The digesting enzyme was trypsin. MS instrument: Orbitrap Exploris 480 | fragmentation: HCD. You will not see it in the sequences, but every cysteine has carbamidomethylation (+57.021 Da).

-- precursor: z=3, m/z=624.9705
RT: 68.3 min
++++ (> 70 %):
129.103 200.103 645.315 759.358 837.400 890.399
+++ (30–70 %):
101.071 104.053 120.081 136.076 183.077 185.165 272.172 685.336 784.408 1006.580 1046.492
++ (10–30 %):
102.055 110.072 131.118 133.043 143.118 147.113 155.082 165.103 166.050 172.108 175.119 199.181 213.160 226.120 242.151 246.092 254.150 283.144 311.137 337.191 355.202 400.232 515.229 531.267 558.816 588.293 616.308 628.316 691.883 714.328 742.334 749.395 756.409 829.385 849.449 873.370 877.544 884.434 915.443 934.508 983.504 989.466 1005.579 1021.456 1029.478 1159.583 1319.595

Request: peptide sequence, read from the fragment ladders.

Since the precursor at m/z 624.9705 has charge 3+, its neutral mass is 1871.890 Da.

y ions: C-terminus first, starting mass water plus a proton (19.018):
y1 175.119: +156.101 = R
y2 272.172: +97.053 = P
y3 400.232: +128.060 = Q
y4 531.267: +131.035 = M
y5 588.293: +57.026 = G
y6 645.315: +57.022 = G
y7 759.358: +114.043 = N
y8 890.399: +131.041 = M
y9 989.466: +99.067 = V
y10 1046.492: +57.026 = G
y11 1159.583: +113.091 = L/I
y12 1319.595: +160.012 = C(+57.02)
From the last y ion to the whole peptide (MH+): 553.30 = residues left unassigned

b series, reading in from the N-terminus, initial value a proton (1.007):
b2 200.103: +199.096 = possibly A + Q (order not shown)
b? 714.328: +514.225 = residues left unassigned
b? 884.434: +170.106 = possibly A + V, or G + L/I (order not shown)
b? 983.504: +99.070 = V

From b 200.103, y 1319.595 and the neutral mass: 354.21 = residues left unassigned

Combined: {199.096}{354.21}CLGVMNGGMQPR. These steps give only the mass of each gap. Mass does not tell L from I, so L stands for either.

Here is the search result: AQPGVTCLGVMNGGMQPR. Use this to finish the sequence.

AQ weighs 199.096, for the gap of 199.096.
PGVT weighs 354.190, for the gap of 354.21.
The whole peptide comes to 1871.880 Da, against 1871.890 measured.

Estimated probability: 99%
Annotated peaks: {"101.071": "imm Q", "104.053": "imm M", "133.043": "imm C(cam)", "155.082": "int(PG)", "172.108": "a2", "175.119": "y1", "183.077": "b2-NH3", "200.103": "b2", "226.120": "int(QP)", "246.092": "int(MN)", "254.150": "int(PGV)", "272.172": "y2", "400.232": "y3", "515.229": "int(PGVTC)", "531.267": "y4", "588.293": "y5", "628.316": "int(PGVTCL)", "645.315": "y6", "714.328": "b7", "742.334": "y7-NH3", "759.358": "y7", "837.400": "y16^2", "873.370": "y8-NH3", "884.434": "b9", "890.399": "y8", "983.504": "b10", "989.466": "y9", "1046.492": "y10", "1159.583": "y11", "1319.595": "y12"}